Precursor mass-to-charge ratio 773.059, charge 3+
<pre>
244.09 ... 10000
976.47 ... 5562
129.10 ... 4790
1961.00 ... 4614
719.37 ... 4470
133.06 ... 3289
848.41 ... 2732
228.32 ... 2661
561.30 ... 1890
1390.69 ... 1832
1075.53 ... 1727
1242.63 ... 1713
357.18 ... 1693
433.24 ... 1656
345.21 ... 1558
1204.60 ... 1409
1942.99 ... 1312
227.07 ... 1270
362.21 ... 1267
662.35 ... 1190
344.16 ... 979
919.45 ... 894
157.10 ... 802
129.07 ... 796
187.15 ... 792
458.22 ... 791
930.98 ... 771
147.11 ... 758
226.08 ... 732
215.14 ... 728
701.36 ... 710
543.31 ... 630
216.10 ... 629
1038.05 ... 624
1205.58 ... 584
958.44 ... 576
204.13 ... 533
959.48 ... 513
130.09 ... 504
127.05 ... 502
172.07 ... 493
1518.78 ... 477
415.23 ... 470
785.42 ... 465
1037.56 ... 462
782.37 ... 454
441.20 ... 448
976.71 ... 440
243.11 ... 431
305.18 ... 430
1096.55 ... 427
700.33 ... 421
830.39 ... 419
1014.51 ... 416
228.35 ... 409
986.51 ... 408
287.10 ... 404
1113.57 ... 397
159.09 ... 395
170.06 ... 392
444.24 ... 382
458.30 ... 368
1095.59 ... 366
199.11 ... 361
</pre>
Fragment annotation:
  129.07 int. GA
  129.10 y1-H2O
  130.09 y1-NH3
  147.11 y1
  157.10 int. VG
  172.07 int. GN
  187.15 int. IT-CO
  204.13 y2
  215.14 int. IT
  216.10 a2
  226.08 b2-H2O
  227.07 b2-NH3
  243.11 int. GNA
  244.09 b2
  305.18 y3
  344.16 int. TGNA
  357.18 b3
  362.21 y4
  415.23 y5-H2O
  433.24 y5
  441.20 b4-NH3
  458.22 b4
  561.30 y7
  662.35 y8
  700.33 b7
  701.36 y9-H2O
  719.37 y9
  782.37 b8-NH3
  830.39 y10-H2O
  848.41 y10
  919.45 y11
  976.47 y12
  1037.56 y23 2+
  1075.53 y13
  1095.59 b11-H2O
  1096.55 b11-NH3
  1204.60 y14
  1242.63 b12
  1390.69 y16
  1518.78 y17
  1942.99 y22-H2O
  1961.00 y22
Suggested sequence: DQITGNAVKSVEVGAEGTGAAGTGK
Confidence in the match: very strong, 99%
Explained intensity: 79%
Cleavages seen: 19 of 24
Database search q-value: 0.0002
Protein's organism: Kingella kingae
Neutral mass: 2316.155 Da
Stretches of unproven order: D1-Q2, G5-A7, S10-V11, G19-A20

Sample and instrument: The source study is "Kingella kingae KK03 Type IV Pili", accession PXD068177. Source organism: Kingella kingae PYKK081. Recorded for this sample: strain: KK03; genotype: wild type; material: purified type IV pili; medium: chocolate agar. The protease used was trypsin. Which instrument? Orbitrap Exploris 480.